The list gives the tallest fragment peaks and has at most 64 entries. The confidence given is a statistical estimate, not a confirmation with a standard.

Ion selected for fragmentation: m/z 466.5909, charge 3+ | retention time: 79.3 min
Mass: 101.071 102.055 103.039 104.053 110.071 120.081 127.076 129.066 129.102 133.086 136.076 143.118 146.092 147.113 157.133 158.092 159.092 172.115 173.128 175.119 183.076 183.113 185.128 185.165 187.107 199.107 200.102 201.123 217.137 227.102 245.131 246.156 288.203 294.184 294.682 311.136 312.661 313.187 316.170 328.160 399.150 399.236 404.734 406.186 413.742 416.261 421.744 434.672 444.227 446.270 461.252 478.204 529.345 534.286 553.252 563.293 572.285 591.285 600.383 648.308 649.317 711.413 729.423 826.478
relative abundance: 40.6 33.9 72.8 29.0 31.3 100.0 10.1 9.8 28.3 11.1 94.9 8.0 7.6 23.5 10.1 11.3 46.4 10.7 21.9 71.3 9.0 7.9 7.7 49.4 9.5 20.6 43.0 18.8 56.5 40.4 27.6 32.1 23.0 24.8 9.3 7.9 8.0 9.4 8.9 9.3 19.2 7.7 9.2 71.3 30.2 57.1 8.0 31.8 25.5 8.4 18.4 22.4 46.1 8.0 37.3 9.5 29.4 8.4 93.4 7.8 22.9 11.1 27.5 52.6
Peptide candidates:
* MLAQQPEAIQLR	near certain, 99%
Chemical formula: C60H104N18O18S
Calculated monoisotopic mass: 1396.7497 Da
Cleavages seen: 10 of 11
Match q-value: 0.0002
Stretches of unproven order: M1-L2
Fragment assignments:
ion	m/z
y5	600.383
y1	175.119
y3	416.261
a2	217.137
y7	826.478
y4	529.345
immonium Q	101.071
immonium E	102.055
y7^2+	413.742
b5	572.285
immonium M	104.053
b2	245.131
y6	729.423
b4	444.227
y2	288.203
y1-17	158.092
y6-18	711.413
internal LAQ	313.187
internal AQQ	328.160
y7-18^2+	404.734
b3	316.170
y3-17	399.236

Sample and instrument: Peptides were generated by digestion with trypsin. Fragmentation was carried out by HCD, with Q Exactive HF as the instrument.